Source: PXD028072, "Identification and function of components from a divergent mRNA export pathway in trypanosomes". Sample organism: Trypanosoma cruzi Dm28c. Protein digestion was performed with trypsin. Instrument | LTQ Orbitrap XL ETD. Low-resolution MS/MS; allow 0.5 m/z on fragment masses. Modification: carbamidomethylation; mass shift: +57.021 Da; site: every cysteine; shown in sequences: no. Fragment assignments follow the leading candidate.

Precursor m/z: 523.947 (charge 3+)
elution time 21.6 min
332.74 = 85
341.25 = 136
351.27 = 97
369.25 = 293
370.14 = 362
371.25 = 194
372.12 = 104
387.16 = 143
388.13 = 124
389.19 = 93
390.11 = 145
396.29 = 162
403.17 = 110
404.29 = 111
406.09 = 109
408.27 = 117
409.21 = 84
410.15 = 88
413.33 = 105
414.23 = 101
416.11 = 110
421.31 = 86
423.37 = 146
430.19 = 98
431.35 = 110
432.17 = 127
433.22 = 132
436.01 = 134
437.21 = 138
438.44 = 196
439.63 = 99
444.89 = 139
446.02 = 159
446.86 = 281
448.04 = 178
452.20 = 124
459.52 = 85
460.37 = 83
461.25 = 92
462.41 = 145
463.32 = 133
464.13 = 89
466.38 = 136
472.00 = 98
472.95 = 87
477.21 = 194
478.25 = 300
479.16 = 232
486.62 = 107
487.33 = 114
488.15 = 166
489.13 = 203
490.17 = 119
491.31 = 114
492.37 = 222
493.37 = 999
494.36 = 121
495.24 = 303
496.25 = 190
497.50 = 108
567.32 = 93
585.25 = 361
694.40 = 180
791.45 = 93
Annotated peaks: 403.17 (y3 +QQK), 694.40 (y6 +PPP), 791.45 (y7 +P), 396.29 (y7 2+), 444.89 (y8 2+ +P), 493.37 (y9 2+ +P), 387.16 (b3 +KEE), 585.25 (b5 +PT), 487.33 (b9 2+), 370.14 (b3-NH3)
Top candidate: KEEPTPPPPPPQQK
How sure: almost certain, 99%
Modifications: none
Molecular formula: C71H112N18O22
Theoretical neutral mass: 1568.8199 Da
Bond coverage: 7 of 13
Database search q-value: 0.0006
Stretches of unproven order: K1-E3, P4-T5, Q12-K14